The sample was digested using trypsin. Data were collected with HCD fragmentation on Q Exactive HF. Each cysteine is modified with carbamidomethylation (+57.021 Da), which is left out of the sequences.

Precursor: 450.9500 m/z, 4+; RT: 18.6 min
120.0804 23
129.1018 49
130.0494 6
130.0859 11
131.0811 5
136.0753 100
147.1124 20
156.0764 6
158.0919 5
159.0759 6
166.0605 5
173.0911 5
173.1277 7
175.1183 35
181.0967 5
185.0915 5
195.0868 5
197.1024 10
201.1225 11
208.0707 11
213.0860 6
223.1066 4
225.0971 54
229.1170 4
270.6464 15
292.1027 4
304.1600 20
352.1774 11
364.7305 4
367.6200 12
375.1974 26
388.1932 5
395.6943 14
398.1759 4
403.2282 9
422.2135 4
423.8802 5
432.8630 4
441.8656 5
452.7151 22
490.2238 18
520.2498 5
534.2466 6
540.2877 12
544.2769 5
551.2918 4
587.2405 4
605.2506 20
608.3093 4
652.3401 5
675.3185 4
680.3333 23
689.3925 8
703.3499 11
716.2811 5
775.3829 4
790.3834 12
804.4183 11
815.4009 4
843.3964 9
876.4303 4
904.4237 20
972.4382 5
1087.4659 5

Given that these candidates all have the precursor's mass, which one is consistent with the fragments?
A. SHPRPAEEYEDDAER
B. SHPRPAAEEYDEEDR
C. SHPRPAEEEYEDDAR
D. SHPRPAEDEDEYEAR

A - SHPRPAEEYEDDAER. Matching the b and y ions to the spectrum gives 11 for A, 2 for B, 8 for C and 5 for D.

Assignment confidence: high, 99%
Marked peaks: 136.0753 is immonium Y, 158.0919 is y1-17, 175.1183 is y1, 197.1024 is a2, 225.0971 is b2, 304.1600 is y2, 375.1974 is y3, 388.1932 is b7^2, 452.7151 is b8^2, 490.2238 is y4, 534.2466 is b9^2, 551.2918 is PRPAE internal, 587.2405 is y5-18, 605.2506 is y5, 680.3333 is PRPAEE internal, 716.2811 is y6-18, 775.3829 is b7, 876.4303 is a8, 904.4237 is b8